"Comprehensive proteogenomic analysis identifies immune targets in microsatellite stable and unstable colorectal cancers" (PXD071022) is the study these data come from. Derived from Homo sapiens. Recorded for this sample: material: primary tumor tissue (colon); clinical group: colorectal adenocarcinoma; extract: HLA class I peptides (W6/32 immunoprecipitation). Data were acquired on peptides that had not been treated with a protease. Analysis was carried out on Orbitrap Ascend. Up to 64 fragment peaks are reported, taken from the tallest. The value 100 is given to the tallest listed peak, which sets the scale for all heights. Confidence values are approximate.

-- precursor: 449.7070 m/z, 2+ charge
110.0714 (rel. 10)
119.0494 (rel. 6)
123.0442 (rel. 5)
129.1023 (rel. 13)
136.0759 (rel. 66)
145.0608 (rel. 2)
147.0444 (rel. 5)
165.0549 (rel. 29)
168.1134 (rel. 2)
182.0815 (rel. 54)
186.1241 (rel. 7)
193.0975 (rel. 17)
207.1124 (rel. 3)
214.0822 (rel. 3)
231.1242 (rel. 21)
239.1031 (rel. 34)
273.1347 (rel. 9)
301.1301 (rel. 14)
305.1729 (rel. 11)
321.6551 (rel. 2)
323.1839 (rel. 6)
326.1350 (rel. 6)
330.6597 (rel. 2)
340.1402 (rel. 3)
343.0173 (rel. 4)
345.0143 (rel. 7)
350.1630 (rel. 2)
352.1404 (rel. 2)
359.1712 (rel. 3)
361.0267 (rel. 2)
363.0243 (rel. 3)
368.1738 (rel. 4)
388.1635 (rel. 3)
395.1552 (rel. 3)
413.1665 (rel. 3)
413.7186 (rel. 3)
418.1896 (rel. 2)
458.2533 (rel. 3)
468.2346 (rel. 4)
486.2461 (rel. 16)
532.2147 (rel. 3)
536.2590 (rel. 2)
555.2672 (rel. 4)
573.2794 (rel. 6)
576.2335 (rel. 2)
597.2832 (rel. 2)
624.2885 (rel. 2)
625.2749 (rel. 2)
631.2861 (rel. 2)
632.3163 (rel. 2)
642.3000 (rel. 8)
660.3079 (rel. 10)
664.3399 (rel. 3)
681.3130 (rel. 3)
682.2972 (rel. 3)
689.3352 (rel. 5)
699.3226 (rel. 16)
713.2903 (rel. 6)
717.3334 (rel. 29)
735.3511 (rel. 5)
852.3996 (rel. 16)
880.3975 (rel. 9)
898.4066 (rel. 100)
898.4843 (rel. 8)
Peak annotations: 182.0815 is y1 +Y; 239.1031 is y2 +G; 326.1350 is y3 +S; 413.1665 is y4 +S; 576.2335 is y5 +Y; 713.2903 is y6 +H; 186.1241 is b2 +GK; 323.1839 is b3 +H; 486.2461 is b4 +Y; 573.2794 is b5 +S; 660.3079 is b6 +S; 330.6597 is b6++; 717.3334 is b7 +G; 359.1712 is b7++; 395.1552 is y4-H2O; 168.1134 is b2-H2O; 305.1729 is b3-H2O; 468.2346 is b4-H2O; 555.2672 is b5-H2O; 642.3000 is b6-H2O; 321.6551 is b6-H2O++; 699.3226 is b7-H2O; 350.1630 is b7-H2O++; 458.2533 is a4; 632.3163 is a6; 689.3352 is a7; 898.4066 is prec; 145.0608 is SG internal; 273.1347 is HY-CO internal; 301.1301 is HY internal; 388.1635 is HYS internal; 110.0714 is immonium H; 136.0759 is immonium Y
Peptide candidates:
1. GKHYSSGY [almost certain, 99%]
Mass error: +1.5 ppm
Protein: Set1/Ash2 histone methyltransferase complex subunit ASH2 (ASH2L, Q9UBL3)
Position in protein: 473-480
Species: Homo sapiens
Order not fixed by the main ion series: G1-K2